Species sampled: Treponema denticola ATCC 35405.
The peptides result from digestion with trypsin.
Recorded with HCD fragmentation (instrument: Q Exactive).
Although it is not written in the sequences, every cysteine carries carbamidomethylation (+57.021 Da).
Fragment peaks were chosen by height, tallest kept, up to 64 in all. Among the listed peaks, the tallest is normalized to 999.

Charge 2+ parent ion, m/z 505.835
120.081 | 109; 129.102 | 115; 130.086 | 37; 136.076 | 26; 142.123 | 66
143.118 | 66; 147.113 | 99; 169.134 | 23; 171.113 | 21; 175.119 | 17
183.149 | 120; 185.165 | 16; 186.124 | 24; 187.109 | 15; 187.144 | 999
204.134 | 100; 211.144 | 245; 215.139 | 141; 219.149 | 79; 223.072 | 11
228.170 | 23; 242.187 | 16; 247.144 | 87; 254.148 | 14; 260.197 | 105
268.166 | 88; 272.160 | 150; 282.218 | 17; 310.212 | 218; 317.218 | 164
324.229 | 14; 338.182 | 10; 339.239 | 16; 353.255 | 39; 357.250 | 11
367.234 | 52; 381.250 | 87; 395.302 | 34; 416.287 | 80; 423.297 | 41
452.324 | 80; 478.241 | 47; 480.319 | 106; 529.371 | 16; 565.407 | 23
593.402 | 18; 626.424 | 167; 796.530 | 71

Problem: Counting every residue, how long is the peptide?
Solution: 10 residues in total.

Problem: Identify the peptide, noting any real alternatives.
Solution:
- TIGLPLVLGK (prob. 0.99)

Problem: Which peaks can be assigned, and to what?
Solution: 147.11 is y1; 204.13 is y2; 317.22 is y3; 416.29 is y4; 529.37 is y5; 626.42 is y6; 796.53 is y8; 215.14 is b2; 272.16 is b3; 129.10 is y1-18; 130.09 is y1-17; 186.12 is y2-18; 187.11 is y2-17; 254.15 is b3-18; 367.23 is b4-18; 187.14 is a2; 143.12 is int IG-28; 171.11 is int IG; 183.15 is int LP-28; 211.14 is int LP; 268.17 is int GLP; 310.21 is int PLV; 324.23 is int LPL; 381.25 is int IGLP; 423.30 is int LPLV; 480.32 is int PLVLG

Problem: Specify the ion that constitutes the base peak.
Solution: The ion a2 accounts for m/z 187.144: the first 2 residues (TI), charge 1+, minus CO.

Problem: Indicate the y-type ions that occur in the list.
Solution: y1, y2, y3, y4, y5, y6 and y8.

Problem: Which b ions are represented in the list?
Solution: b2 and b3.